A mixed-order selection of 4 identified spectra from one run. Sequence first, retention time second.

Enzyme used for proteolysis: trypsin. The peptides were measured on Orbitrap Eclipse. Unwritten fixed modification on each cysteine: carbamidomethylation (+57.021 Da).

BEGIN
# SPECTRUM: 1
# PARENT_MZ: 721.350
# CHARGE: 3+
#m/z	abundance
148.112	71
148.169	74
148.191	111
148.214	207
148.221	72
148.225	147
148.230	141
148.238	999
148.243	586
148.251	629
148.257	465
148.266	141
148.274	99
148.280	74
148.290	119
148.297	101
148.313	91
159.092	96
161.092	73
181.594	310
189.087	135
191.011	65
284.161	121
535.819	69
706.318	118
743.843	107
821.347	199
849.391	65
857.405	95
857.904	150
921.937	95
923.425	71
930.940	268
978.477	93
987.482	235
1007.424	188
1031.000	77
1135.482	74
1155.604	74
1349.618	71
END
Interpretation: TSLFNIHTLQWDEELCR
Certainty: confident, 99%
Matched peaks: 159.092 is immonium W | 161.092 is a2 | 189.087 is b2 | 284.161 is b3-H2O | 706.318 is y5 | 743.843 is y11(2+) | 821.347 is y6 | 849.391 is b14-NH3(2+) | 857.405 is y13(2+) | 857.904 is b14(2+) | 921.937 is y14-H2O(2+) | 930.940 is y14(2+) | 978.477 is y15-H2O(2+) | 987.482 is y15(2+) | 1007.424 is y7 | 1031.000 is y16(2+) | 1135.482 is y8 | 1349.618 is y10
tR = 67.5 min

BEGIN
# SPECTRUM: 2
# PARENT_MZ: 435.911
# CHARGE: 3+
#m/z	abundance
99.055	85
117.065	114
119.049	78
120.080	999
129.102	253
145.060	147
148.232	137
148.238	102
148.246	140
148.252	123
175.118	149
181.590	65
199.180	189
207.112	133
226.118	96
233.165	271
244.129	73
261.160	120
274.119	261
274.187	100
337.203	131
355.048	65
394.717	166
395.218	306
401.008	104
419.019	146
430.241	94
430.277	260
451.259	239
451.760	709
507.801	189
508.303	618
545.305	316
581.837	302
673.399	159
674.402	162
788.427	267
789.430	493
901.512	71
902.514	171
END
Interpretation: GSFLIDKDGVVR
Certainty: confident, 99%
Matched peaks: 117.065 is a2 | 120.080 is immonium F | 145.060 is b2 | 175.118 is y1 | 233.165 is internal-FL-CO | 244.129 is internal-DK | 261.160 is internal-FL | 274.119 is b3-H2O | 274.187 is y2 | 337.203 is y6(2+) | 394.717 is y7(2+) | 430.277 is y4 | 451.259 is y8(2+) | 507.801 is y9(2+) | 545.305 is y5 | 673.399 is y6 | 788.427 is y7 | 901.512 is y8
tR = 35.5 min

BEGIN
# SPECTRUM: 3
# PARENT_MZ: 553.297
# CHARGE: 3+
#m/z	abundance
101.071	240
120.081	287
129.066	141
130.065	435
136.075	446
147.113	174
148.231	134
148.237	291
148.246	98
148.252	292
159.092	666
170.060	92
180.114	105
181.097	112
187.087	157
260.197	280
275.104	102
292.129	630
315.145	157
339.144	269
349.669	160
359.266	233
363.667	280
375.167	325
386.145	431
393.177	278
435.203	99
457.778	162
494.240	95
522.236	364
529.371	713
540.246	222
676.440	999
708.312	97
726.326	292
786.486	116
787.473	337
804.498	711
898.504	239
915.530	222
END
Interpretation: YQTFWQQFGLVLK
Certainty: confident, 99%
Matched peaks: 101.071 is immonium Q | 120.081 is immonium F | 136.075 is immonium Y | 147.113 is y1 | 159.092 is immonium W | 260.197 is y2 | 275.104 is b2-NH3 | 292.129 is b2 | 315.145 is internal-WQ | 359.266 is y3 | 375.167 is b3-H2O | 393.177 is b3 | 435.203 is internal-TFW | 522.236 is b4-H2O | 529.371 is y5 | 540.246 is b4 | 676.440 is y6 | 708.312 is b5-H2O | 726.326 is b5 | 787.473 is y7-NH3 | 804.498 is y7 | 915.530 is y8-NH3
tR = 82.8 min

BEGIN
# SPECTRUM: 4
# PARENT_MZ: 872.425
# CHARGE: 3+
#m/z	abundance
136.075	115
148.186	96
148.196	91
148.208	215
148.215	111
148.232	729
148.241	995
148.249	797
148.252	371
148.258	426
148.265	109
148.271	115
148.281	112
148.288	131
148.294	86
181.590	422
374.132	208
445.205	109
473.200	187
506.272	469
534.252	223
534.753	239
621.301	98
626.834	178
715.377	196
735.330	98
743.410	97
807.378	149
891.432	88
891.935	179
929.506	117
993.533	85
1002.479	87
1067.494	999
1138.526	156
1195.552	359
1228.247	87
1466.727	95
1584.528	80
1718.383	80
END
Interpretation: DSNGVYVVPAFTGLGAPYWDPYAR
Certainty: confident, 99%
Matched peaks: 136.075 is immonium Y | 374.132 is b4 | 445.205 is a5 | 473.200 is b5 | 506.272 is y4 | 534.252 is y8(2+) | 534.753 is y8(2+) iso1 | 621.301 is y5 | 735.330 is b7 | 807.378 is y6 | 891.432 is y16(2+) | 891.935 is y16(2+) iso1 | 1002.479 is b10 | 1067.494 is y8 | 1138.526 is y9 | 1195.552 is y10 | 1466.727 is y13
tR = 85.7 min